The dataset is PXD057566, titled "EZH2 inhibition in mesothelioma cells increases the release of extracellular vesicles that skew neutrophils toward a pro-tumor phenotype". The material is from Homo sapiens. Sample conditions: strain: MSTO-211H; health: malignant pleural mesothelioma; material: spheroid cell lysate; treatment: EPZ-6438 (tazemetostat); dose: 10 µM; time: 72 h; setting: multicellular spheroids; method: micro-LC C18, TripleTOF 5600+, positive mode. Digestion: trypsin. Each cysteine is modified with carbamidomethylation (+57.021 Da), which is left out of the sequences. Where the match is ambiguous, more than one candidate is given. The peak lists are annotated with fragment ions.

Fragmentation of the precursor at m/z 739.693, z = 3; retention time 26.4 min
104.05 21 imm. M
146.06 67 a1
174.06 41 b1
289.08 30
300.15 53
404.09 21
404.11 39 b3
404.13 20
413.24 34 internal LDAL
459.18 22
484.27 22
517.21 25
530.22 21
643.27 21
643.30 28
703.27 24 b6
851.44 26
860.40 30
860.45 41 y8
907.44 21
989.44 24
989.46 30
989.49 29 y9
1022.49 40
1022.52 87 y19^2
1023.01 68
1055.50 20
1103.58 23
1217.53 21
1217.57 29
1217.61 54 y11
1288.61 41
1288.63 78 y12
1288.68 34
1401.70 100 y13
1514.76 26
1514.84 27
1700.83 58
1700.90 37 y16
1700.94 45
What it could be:
1) [+42.0106]-MDDLDALLADLESTTSHISK - 90%
PTMs: acetylation on the N-terminus | Theoretical neutral mass: 2216.0518 Da | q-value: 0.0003 | Protein's organism: Homo sapiens | Neutral mass: 2216.057 Da